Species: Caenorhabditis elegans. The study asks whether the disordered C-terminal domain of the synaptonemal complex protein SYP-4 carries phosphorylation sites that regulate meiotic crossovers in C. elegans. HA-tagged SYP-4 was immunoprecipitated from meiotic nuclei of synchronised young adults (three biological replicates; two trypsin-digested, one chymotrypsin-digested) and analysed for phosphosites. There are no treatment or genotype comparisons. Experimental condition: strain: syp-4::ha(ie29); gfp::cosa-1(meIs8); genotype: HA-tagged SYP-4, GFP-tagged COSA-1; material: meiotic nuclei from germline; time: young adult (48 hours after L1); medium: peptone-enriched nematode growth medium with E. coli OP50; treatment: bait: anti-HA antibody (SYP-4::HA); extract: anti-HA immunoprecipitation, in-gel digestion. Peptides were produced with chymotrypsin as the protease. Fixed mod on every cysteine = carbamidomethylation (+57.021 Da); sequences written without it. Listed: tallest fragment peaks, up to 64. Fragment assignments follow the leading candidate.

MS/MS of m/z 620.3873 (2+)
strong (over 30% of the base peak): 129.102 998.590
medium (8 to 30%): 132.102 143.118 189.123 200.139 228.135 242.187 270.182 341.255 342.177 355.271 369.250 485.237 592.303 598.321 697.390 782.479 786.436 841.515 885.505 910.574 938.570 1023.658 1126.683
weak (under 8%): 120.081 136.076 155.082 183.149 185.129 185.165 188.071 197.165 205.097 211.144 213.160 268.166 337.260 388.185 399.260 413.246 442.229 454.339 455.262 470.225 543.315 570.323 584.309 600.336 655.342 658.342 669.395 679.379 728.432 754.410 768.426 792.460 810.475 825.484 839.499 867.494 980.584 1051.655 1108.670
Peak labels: y1 +L at 132.102; y2 +G at 189.123; y4 +PI at 399.260; y7 +SDG at 658.342; y8 +K at 786.436; y9 +V at 885.505; y10 +I at 998.590; y11 +K at 1126.683; b2 +IK at 242.187; b3 +I at 355.271; b4 +V at 454.339; b8 at 841.515; b9 +P at 938.570; b10 +I at 1051.655; b11 +G at 1108.670; y8-H2O at 768.426; y9-H2O at 867.494; y10-H2O at 980.584; b3-H2O at 337.260; a9 at 910.574; a10 at 1023.658; internal-GPI at 268.166; internal-KIV at 341.255; internal-KSDG at 388.185
Proposed peptide: IKIVKSDGPIGL [0.99]
Mods: none
Explained intensity: 43%
Cleavages seen: 9 of 11
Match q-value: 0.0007